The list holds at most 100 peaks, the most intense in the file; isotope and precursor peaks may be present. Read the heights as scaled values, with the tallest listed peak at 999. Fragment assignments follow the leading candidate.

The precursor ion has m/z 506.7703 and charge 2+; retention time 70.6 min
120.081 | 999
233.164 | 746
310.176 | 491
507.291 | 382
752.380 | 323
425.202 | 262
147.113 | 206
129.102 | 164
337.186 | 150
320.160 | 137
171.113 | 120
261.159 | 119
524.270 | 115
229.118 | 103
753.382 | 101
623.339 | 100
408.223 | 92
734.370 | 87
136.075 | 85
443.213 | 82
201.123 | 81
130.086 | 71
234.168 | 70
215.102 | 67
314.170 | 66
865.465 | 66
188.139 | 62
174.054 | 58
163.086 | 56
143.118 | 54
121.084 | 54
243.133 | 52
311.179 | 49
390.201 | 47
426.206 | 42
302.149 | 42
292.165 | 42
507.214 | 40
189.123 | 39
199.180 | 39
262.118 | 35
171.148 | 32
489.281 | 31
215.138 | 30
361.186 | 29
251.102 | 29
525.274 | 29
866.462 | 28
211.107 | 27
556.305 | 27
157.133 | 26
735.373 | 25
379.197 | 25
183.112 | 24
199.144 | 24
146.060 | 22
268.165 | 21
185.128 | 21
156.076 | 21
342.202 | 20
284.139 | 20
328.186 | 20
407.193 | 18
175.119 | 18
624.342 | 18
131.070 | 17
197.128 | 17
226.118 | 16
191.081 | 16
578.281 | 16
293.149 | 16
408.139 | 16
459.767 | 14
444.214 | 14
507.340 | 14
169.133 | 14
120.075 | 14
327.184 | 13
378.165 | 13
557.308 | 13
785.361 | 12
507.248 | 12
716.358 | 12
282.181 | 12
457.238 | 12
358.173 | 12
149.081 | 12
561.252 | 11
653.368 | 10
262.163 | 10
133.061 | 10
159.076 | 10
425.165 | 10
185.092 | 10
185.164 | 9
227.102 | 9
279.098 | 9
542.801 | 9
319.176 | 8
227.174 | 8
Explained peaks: 147.11 [y1 +K]; 310.18 [y2 +Y]; 425.20 [y3 +D]; 524.27 [y4 +V]; 623.34 [y5 +V]; 752.38 [y6 +E]; 865.47 [y7 +I]; 261.16 [b2 +FI]; 390.20 [b3 +E]; 129.10 [y1-H2O]; 130.09 [y1-NH3]; 292.17 [y2-H2O]; 293.15 [y2-NH3]; 407.19 [y3-H2O]; 734.37 [y6-H2O]; 233.16 [a2]; 171.15 [internal VV-CO]; 199.14 [internal VV]; 201.12 [internal EV-CO]; 211.11 [internal EV-H2O]; 215.10 [internal VD]; 215.14 [internal IE-CO]; 229.12 [internal EV]; 243.13 [internal IE]; 251.10 [internal DY-CO]; 279.10 [internal DY]; 314.17 [internal VVD]; 328.19 [internal EVV]; 342.20 [internal IEV]; 378.17 [internal VDY]; 443.21 [internal EVVD]; 120.08 [Imm-F]; 136.08 [Imm-Y]; 121.08 [Imm-F iso1]; 234.17 [a2 iso1]; 262.16 [b2 iso1]; 311.18 [y2 iso1]; 426.21 [y3 iso1]; 444.21 [internal EVVD iso1]; 525.27 [y4 iso1]; 624.34 [y5 iso1]; 735.37 [y6-H2O iso1]; 753.38 [y6 iso1]; 866.46 [y7 iso1]
Proposed sequence: FIEVVDYK
Posterior probability: 0.99
Formula: C49H73N9O14 | Theoretical neutral mass: 1011.5277 Da | Precursor error: -1.6 ppm | Bond coverage: 7 of 7 | Protein match: AAA+ ATPase domain-containing protein (Mp_3g01020, A0AAF6AW37) | Location: 603-610 | Organism: Marchantia polymorpha | Order not fixed by the main ion series: none

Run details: The origin of the sample is Marchantia polymorpha. Digest: trypsin. Instrument = Orbitrap Exploris 480; fragmentation = HCD.